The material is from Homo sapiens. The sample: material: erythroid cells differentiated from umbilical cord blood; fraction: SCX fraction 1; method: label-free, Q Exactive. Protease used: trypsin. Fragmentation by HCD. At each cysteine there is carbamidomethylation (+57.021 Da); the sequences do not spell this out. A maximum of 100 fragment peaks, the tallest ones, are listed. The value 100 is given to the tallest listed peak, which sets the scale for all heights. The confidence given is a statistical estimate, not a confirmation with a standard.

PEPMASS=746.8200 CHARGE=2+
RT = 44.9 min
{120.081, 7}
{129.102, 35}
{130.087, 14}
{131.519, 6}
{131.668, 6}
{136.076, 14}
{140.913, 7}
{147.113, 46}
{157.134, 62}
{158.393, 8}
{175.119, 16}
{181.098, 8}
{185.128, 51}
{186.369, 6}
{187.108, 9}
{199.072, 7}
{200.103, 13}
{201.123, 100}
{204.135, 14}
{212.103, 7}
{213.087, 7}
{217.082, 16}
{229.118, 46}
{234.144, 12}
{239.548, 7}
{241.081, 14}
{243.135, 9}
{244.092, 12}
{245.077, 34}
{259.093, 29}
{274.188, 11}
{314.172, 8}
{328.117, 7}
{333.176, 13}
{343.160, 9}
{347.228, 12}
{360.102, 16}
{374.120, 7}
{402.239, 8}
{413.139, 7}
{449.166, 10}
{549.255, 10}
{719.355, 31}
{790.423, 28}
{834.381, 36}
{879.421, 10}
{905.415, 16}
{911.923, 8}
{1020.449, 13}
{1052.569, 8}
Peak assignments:
  147.113 y1
  204.135 y2
  333.176 y3
  549.255 y5
  719.355 y7
  834.381 y8
  905.415 y9
  1020.449 y10
  229.118 b2
  129.102 y1-H2O
  130.087 y1-NH3
  187.108 y2-NH3
  201.123 a2
  244.092 internal-AN[Deamidated]G
  360.102 internal-DED
Suggested sequence: DLDEDAN[Deamidated]GITDEGK, high, 99%
Formula: C59H93N15O30
Theoretical neutral mass: 1491.6213 Da
Error: +2.8 ppm
Cleavages seen: 9 of 13
Protein: Deoxynucleotidyltransferase terminal-interacting protein 2 (DNTTIP2, Q5QJE6)
Position in protein: 298-311
Precursor neutral mass: 1491.625 Da